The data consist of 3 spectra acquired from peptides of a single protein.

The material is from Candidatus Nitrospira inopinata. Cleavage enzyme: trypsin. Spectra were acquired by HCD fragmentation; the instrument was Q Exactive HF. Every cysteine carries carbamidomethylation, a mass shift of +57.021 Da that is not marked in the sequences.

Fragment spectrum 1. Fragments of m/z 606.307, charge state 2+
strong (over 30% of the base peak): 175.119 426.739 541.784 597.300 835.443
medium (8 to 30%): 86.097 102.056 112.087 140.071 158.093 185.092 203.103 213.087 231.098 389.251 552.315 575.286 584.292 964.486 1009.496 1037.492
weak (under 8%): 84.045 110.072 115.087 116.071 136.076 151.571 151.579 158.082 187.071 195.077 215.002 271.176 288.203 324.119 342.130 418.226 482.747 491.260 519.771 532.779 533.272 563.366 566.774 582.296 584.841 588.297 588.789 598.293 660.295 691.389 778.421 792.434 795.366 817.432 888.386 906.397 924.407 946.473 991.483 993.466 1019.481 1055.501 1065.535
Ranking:
1. ETEGSRYTLR: firm, 99%
Ions assigned: 175.119 [y1], 288.203 [y2], 389.251 [y3], 552.315 [y4], 426.739 [y7++], 491.260 [y8++], 541.784 [y9++], 231.098 [b2], 660.295 [b6], 924.407 [b8], 1037.492 [b9], 158.093 [y1-NH3], 271.176 [y2-NH3], 691.389 [y5-NH3], 778.421 [y6-NH3], 835.443 [y7-NH3], 418.226 [y7-NH3++], 964.486 [y8-NH3], 482.747 [y8-NH3++], 1065.535 [y9-NH3], 532.779 [y9-H2O++], 533.272 [y9-NH3++], 213.087 [b2-H2O], 342.130 [b3-H2O], 906.397 [b8-H2O], 1019.481 [b9-H2O], 102.056 [a1], 203.103 [a2], 1009.496 [a9], 597.300 [p-H2O++], 187.071 [int EG], 84.045 [immonium E-H2O], 86.097 [immonium L/I], 112.087 [immonium R-NH3], 136.076 [immonium Y]

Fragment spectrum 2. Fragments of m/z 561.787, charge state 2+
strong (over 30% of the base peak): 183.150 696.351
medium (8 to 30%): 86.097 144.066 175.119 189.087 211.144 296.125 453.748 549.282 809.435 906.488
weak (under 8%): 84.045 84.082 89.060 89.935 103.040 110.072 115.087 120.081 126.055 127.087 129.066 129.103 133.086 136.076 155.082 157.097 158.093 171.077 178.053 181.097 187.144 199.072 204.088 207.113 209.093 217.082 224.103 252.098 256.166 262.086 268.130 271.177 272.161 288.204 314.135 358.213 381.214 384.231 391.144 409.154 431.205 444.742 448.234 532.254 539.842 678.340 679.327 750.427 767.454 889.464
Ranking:
1. DTPIFTCIR: firm, 99%
Ions assigned: 175.119 [y1], 288.204 [y2], 448.234 [y3], 549.282 [y4], 696.351 [y5], 809.435 [y6], 906.488 [y7], 453.748 [y7++], 217.082 [b2], 314.135 [b3], 158.093 [y1-NH3], 271.177 [y2-NH3], 431.205 [y3-NH3], 532.254 [y4-NH3], 678.340 [y5-H2O], 679.327 [y5-NH3], 889.464 [y7-NH3], 444.742 [y7-H2O++], 199.072 [b2-H2O], 296.125 [b3-H2O], 189.087 [a2], 183.150 [int PI-CO], 211.144 [int PI], 262.086 [int TC], 358.213 [int PIF], 391.144 [int FTC-H2O], 409.154 [int FTC], 86.097 [immonium L/I], 120.081 [immonium F]

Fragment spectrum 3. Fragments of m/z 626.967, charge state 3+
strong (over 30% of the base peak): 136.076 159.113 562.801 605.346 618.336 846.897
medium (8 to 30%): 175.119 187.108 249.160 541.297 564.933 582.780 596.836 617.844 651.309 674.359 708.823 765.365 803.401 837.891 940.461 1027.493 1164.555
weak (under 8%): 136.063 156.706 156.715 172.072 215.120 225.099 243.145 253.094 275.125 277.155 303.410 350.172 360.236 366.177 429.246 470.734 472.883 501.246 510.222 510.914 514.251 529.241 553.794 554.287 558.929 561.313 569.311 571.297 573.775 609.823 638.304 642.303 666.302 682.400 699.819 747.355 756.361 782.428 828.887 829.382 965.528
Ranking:
1. SVYIDHHSHEGQEGKR: firm, 99%
Ions assigned: 175.119 [y1], 360.236 [y3], 674.359 [y6], 803.401 [y7], 940.461 [y8], 470.734 [y8++], 1027.493 [y9], 514.251 [y9++], 1164.555 [y10], 582.780 [y10++], 651.309 [y11++], 708.823 [y12++], 765.365 [y13++], 846.897 [y14++], 564.933 [y14+++], 187.108 [b2], 350.172 [b3], 573.775 [y10-H2O++], 642.303 [y11-H2O++], 699.819 [y12-H2O++], 756.361 [y13-H2O++], 837.891 [y14-H2O++], 159.113 [a2], 225.099 [int HS], 249.160 [int YI-CO], 253.094 [int DH], 275.125 [int HH], 277.155 [int YI], 366.177 [int IDH], 529.241 [int YIDH], 136.076 [immonium Y]

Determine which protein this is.
Chlorite dismutase (cld, A0A0S4KKY5).

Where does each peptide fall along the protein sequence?
SVYIDHHSHEGQEGKR (112-127), ETEGSRYTLR (210-219), DTPIFTCIR (220-228).

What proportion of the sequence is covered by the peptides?
The protein has 240 residues and they cover 35 of them (15%).